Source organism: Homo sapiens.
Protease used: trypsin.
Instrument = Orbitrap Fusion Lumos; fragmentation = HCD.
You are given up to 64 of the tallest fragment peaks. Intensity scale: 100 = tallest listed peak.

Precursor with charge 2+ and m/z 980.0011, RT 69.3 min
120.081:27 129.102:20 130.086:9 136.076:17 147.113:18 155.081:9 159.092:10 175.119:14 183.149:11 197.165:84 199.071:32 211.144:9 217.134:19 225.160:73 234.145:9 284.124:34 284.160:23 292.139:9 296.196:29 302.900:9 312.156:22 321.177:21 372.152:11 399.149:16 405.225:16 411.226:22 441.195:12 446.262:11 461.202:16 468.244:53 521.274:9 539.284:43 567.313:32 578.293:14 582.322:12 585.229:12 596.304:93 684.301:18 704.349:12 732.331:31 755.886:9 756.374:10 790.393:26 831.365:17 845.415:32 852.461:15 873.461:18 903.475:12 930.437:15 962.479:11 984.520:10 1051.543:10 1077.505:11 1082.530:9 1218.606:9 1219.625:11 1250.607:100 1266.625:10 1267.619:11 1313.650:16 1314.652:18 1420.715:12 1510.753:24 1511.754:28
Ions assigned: 120.081 [imm. F] | 129.102 [y(1)-H2O] | 130.086 [y(1)-NH3] | 147.113 [y(1)] | 155.081 [int. PG] | 159.092 [imm. W] | 183.149 [int. LP-CO] | 197.165 [a(2)] | 211.144 [int. LP] | 225.160 [b(2)] | 234.145 [y(2)] | 284.124 [int. PGE] | 296.196 [b(3)] | 321.177 [y(3)] | 399.149 [int. PGED] | 411.226 [b(4)] | 468.244 [b(5)] | 521.274 [b(6)-H2O] | 539.284 [b(6)] | 567.313 [y(5)] | 578.293 [b(7)-H2O] | 585.229 [int. PGEDW] | 596.304 [b(7)] | 684.301 [int. PGEDWV] | 852.461 [y(7)] | 1250.607 [y(11)] | 1420.715 [y(13)]
Best candidate: (+26.02)-VVADGAGLPGEDWVFVSSK, probability 0.90
Modified residues: an acetaldehyde adduct on the N-terminus | Monoisotopic mass: 1957.9785 Da | Precursor error: +4.6 ppm | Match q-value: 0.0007 | Organism: Homo sapiens | Measured neutral mass: 1957.988 Da